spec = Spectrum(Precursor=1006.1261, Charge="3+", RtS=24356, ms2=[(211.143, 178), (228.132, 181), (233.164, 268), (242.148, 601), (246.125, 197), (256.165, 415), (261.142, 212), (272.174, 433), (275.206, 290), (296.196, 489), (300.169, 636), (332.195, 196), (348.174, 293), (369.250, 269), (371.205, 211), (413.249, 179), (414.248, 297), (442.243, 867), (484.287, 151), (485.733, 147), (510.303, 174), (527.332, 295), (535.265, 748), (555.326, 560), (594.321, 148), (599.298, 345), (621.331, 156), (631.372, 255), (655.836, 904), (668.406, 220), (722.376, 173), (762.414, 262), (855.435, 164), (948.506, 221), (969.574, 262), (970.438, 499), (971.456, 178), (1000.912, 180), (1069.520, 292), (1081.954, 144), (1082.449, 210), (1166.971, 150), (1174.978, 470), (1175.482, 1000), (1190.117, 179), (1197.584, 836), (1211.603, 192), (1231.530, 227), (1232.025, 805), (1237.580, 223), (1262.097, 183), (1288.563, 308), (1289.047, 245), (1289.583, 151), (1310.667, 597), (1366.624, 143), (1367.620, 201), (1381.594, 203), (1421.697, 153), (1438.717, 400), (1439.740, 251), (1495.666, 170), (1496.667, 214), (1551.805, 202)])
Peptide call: AAIWLLGEYC[Carbamidomethyl]DTQEEC[Carbamidomethyl]ESVMNEIKK
Posterior probability: 0.99
Modifications: carbamidomethylation on C10 and carbamidomethylation on C16
Chemical formula: C129H202N32O45S3
Calculated mass: 3015.3664 Da
Precursor mass error: -3.3 ppm
Bonds covered: 12 of 24
Annotated peaks: b3 = 256.165, y2 = 275.206, internal-AIW = 371.205, internal-IWL = 413.249, a4 = 414.248, b4 = 442.243, internal-AIWL = 484.287, a5 = 527.332, b5 = 555.326, y5 = 631.372, b6 = 668.406, y6 = 762.414, y8 = 948.506, y17++ = 1081.954, y17++ isotope = 1082.449, y19++ = 1174.978, y19++ isotope = 1175.482, y20++ = 1231.530, y10 = 1237.580, y11 = 1366.624, y11 isotope = 1367.620, y12 = 1495.666, y12 isotope = 1496.667

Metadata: The origin of the sample is Trichoplax sp. H2. FASP digestion of pooled Trichoplax (10 or 30 animals), 0.8-3 ug peptide, nanoLC 75 cm C18 column with 460 min gradient, Q Exactive Plus. Sample conditions: material: whole animals. Enzyme: trypsin. Fragmentation | HCD.